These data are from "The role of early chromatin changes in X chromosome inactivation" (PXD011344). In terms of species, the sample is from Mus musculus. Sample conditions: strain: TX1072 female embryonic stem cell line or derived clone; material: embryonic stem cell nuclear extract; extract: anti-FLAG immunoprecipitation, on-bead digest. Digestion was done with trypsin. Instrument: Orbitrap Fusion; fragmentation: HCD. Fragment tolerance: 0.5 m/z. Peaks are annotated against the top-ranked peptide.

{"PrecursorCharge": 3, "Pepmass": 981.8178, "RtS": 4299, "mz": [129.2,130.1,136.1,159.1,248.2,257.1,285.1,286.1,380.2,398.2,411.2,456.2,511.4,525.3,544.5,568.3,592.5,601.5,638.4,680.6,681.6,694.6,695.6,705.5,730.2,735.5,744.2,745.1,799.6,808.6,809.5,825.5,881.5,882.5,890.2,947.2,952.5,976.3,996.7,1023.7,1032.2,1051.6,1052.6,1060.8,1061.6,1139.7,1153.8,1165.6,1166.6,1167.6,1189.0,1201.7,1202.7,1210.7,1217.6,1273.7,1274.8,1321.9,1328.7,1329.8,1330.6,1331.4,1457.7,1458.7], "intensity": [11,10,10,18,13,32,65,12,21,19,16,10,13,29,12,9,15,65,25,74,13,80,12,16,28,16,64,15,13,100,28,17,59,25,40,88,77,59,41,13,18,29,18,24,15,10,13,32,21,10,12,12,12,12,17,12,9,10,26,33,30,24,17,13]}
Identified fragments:
129.2  y1-H2O
136.1  Y immonium
159.1  W immonium
248.2  y2
257.1  a2
285.1  b2
380.2  b3-H2O
398.2  b3
411.2  y3
511.4  b4
525.3  y4
544.5  b10^2
568.3  b5
601.5  b11^2
638.4  y5
694.6  b12^2
705.5  b6
744.2  b13^2
799.6  b14-H2O^2
808.6  b14^2
881.5  y7
882.5  y7 isotope
890.2  b15^2
947.2  b16^2
952.5  y8
996.7  b17^2
1032.2  b18^2
1051.6  y9
1052.6  y9 isotope
1060.8  b19^2
1153.8  b20^2
1165.6  y10
1166.6  y10 isotope
1189.0  y20^2
1201.7  b11
1273.7  y22^2
1328.7  y11
1457.7  y12
1458.7  y12 isotope
Putative peptide: HFLLGHSHGTNWVEYNVAGWLNYTK (99%)
Molecular formula: C138H191N37O36 | Precursor error: +2.1 ppm | Cleavages seen: 19 of 24 | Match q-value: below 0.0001 | From protein: Unconventional myosin-XVIIIa (Myo18a, Q9JMH9) | Residues: 922-946